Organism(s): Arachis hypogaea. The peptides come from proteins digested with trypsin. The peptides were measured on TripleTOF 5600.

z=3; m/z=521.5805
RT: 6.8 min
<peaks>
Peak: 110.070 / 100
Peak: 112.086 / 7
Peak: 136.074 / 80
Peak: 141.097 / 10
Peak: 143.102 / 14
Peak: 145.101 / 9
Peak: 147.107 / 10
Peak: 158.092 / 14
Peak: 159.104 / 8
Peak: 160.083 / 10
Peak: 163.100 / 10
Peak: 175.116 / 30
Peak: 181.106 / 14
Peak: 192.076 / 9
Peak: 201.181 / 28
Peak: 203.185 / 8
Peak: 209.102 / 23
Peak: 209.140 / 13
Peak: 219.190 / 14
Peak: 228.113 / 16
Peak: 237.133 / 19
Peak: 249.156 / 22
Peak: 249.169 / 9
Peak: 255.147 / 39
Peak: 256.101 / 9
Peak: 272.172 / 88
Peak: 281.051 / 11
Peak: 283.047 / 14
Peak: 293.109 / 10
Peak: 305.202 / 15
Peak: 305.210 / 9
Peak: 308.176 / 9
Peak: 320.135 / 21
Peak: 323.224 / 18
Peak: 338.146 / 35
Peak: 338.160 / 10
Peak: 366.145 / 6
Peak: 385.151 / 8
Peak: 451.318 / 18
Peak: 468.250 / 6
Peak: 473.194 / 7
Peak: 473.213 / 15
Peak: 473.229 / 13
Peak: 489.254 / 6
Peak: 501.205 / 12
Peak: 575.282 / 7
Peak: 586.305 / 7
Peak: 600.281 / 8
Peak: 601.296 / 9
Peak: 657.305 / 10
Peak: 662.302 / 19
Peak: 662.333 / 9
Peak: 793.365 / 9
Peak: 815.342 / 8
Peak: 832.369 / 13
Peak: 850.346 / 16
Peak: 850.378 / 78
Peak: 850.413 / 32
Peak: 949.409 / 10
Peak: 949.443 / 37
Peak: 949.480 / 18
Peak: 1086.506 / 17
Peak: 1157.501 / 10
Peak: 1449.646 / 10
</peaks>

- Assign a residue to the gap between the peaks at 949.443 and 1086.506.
  A difference of 137.063 is observed; it matches histidine (H), residue mass 137.059.

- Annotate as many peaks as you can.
  175.116 -> y1 +R | 272.172 -> y2 +P | 575.282 -> y5 +SSE | 662.302 -> y6 +S | 793.365 -> y7 +M | 850.378 -> y8 +G | 949.443 -> y9 +V | 1086.506 -> y10 +H | 1449.646 -> y13 +YEA | 158.092 -> y1-NH3 | 255.147 -> y2-NH3 | 832.369 -> y8-H2O | 249.156 -> a2 | 209.102 -> internal AH | 320.135 -> internal EAH-H2O | 338.146 -> internal EAH | 110.070 -> imm. H | 112.086 -> imm. R-NH3 | 136.074 -> imm. Y

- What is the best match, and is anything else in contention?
  IYEAHVGMSSSEPR - 99%

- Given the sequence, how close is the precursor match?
  Theoretical m/z 521.5804; mass error +0.1 ppm.